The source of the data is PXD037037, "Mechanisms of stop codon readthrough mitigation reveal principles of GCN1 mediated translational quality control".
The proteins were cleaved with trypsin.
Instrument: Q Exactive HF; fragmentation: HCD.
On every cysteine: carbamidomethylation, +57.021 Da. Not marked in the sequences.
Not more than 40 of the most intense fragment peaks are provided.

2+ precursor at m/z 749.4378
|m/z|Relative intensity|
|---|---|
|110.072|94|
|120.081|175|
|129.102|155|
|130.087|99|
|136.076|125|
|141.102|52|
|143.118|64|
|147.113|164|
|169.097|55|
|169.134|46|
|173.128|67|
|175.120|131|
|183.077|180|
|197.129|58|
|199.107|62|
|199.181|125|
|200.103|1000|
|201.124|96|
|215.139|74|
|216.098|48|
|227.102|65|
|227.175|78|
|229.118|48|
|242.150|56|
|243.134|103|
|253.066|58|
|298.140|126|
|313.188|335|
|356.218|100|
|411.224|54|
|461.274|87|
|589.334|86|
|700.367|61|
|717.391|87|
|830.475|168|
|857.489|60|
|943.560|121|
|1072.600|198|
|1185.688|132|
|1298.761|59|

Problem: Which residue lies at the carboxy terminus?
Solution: Lysine, written K.

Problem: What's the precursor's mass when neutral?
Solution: Take the m/z, subtract 1.00728, multiply what remains by 2, and you get 1496.861 Da.

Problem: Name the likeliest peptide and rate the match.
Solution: AQIIEILQQNTVK
Probability correct: 99%

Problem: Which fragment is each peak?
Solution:
y_1 +K: 147.113
y_4 +NTV: 461.274
y_5 +Q: 589.334
y_6 +Q: 717.391
y_7 +L: 830.475
y_8 +I: 943.560
y_9 +E: 1072.600
y_10 +I: 1185.688
y_11 +I: 1298.761
b_2 +AQ: 200.103
b_3 +I: 313.188
y_1-18: 129.102
y_1-17: 130.087
y_6-17: 700.367
b_2-17: 183.077
int(TV-28): 173.128
int(II-28): 199.181
int(TV): 201.124
int(IE-28): 215.139
int(NT): 216.098
int(II): 227.175
int(QI): 242.150
int(IE): 243.134
int(IIE): 356.218

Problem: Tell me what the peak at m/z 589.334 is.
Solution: The ion y_5 accounts for m/z 589.334: the last 5 residues (QNTVK), charge 1+.

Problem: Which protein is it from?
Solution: DnaJ homolog dnj-20 (dnj-20, Q8MPX3, Caenorhabditis elegans), residues 336 to 348.

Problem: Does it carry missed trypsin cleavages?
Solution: No site was missed.

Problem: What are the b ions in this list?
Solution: b2 and b3.